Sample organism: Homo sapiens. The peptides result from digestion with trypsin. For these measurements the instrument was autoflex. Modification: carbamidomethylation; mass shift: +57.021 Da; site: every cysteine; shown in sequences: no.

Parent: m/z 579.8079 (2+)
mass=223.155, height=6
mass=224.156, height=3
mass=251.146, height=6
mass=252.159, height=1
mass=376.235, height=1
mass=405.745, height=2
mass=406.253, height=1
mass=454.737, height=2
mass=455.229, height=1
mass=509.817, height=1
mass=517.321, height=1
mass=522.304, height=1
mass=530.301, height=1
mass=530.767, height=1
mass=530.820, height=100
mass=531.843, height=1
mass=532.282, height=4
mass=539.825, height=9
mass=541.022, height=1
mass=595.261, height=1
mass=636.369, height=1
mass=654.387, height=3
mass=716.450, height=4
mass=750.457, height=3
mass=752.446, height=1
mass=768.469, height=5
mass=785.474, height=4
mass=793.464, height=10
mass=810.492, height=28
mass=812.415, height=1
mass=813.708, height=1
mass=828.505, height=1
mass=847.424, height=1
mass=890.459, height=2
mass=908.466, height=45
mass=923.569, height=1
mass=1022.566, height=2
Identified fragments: 908.466 (y7), 454.737 (y7^2), 251.146 (b2), 716.450 (b6), 810.492 (y7-H3PO4), 890.459 (y7-H2O), 405.745 (y7-H3PO4^2), 923.569 (y8-H3PO4), 785.474 (b7-H3PO4), 223.155 (a2), 530.820 (parent-H3PO4^2)
Candidates:
1. HLPLRVS(ph)TR, highly likely, 85%
2. HLPLRVST(ph)R, less likely, 15%
Modifications: phosphorylation on S7
Formula: C47H84N17O15P
Protein: Scavenger receptor cysteine-rich type 1 protein M160 (CD163L1, Q9NR16)
Protein positions: 1390-1398